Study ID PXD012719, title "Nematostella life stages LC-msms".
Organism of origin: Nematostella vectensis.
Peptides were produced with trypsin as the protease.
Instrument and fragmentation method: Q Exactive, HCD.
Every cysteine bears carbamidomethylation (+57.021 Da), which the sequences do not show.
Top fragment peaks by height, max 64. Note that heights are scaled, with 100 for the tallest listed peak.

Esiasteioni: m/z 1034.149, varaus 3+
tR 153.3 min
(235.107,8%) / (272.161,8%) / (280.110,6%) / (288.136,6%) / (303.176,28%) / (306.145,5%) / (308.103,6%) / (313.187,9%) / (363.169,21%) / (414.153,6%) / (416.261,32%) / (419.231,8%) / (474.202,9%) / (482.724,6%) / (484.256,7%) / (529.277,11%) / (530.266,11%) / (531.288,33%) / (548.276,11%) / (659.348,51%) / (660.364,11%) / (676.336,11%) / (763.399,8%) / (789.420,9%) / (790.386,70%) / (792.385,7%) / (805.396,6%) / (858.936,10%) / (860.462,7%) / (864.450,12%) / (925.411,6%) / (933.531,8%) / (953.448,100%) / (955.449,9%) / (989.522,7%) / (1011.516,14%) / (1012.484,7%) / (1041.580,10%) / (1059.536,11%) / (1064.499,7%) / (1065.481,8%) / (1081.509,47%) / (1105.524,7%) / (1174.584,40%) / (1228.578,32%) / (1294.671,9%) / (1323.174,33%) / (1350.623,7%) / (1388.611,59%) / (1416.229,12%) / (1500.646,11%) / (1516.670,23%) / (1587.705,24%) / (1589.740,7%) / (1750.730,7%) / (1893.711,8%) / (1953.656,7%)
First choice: ALQSFIEAQAQYYAQCFQYMQDLQR
Certainty: 99%
Formula: C138H202N36O42S2; Theoretical neutral mass: 3099.4219 Da; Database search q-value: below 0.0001; From protein: Endophilin-B1 (NEMVEDRAFT_v1g169360, A7SDK8); Protein positions: 226-250; Species: Nematostella vectensis; Observed mass: 3099.425 Da; Order not shown by the fragments: A1-Q3, S4-I6, Q9-A10, Q11-Y13, Q24-R25
Fragment annotation: 303.176 y2, 416.261 y3, 531.288 y4, 659.348 y5, 790.386 y6, 953.448 y7, 1081.509 y8, 1228.578 y9, 1388.611 y10, 1516.670 y11, 1587.705 y12, 313.187 b3, 660.364 b6, 789.420 b7, 860.462 b8, 1059.536 b10, 529.277 b5-H2O, 530.266 b5-NH3, 235.107 int. SF, 363.169 int. QSF
Another precursor seems to contribute: SALWGGSLLRPEATGYGLVYFTAEMLATK [z=3] - 272.161 b3, 763.399 y7, 864.450 y8, 1011.516 y9, 1041.580 b10, 1174.584 y10